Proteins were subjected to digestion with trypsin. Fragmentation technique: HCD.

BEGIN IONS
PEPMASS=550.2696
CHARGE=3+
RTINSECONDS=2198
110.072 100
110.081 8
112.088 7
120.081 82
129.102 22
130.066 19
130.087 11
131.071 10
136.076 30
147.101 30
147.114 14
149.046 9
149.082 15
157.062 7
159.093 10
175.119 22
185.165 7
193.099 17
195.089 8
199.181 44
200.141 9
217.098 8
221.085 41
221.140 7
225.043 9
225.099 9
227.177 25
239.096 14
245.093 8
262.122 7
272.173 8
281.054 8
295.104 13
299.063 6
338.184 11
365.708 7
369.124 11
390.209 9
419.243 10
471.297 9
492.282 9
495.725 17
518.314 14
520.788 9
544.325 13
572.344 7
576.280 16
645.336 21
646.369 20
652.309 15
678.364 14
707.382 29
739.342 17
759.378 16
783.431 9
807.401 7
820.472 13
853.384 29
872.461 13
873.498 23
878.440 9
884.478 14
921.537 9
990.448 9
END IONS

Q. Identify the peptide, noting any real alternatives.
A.
1) FNM[Oxidation]ENITHQVFPR, very high, 99%

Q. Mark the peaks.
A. {"110.07": "Imm-H", "112.09": "Imm-R-NH3", "120.08": "Imm-F", "175.12": "y1", "245.09": "b2-NH3", "262.12": "b2", "272.17": "y2", "419.24": "y3", "518.31": "y4", "646.37": "y5", "783.43": "y6", "884.48": "y7"}